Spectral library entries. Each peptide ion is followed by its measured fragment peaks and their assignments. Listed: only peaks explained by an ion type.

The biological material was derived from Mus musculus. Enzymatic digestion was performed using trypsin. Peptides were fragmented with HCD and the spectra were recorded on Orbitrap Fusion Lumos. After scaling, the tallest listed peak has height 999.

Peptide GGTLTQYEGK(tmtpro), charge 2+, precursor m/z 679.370
* 136.076 -> 61 [imm. Y],
* 187.144 -> 89 [int(TL-CO)],
* 188.103 -> 59 [a3],
* 197.128 -> 55 [int(TL-H2O)],
* 198.088 -> 153 [b3-H2O],
* 212.103 -> 47 [int(TQ-H2O)],
* 215.139 -> 123 [int(TL)],
* 216.098 -> 301 [b3],
* 230.114 -> 200 [int(TQ)],
* 301.188 -> 86 [a4],
* 305.215 -> 207 [whole tag],
* 311.171 -> 129 [b4-H2O],
* 329.183 -> 60 [b4],
* 393.176 -> 44 [int(TQY)],
* 402.235 -> 50 [a5],
* 412.220 -> 143 [b5-H2O],
* 430.229 -> 64 [b5],
* 451.320 -> 317 [y1],
* 455.752 -> 71 [y5-H2O^2],
* 508.342 -> 999 [y2],
* 540.279 -> 57 [b6-H2O],
* 619.375 -> 122 [y3-H2O],
* 637.385 -> 797 [y3],
* 800.449 -> 817 [y4],
* 910.495 -> 83 [y5-H2O],
* 911.483 -> 172 [y5-NH3],
* 928.509 -> 240 [y5],
* 1029.552 -> 200 [y6]
Match confidence: 0.99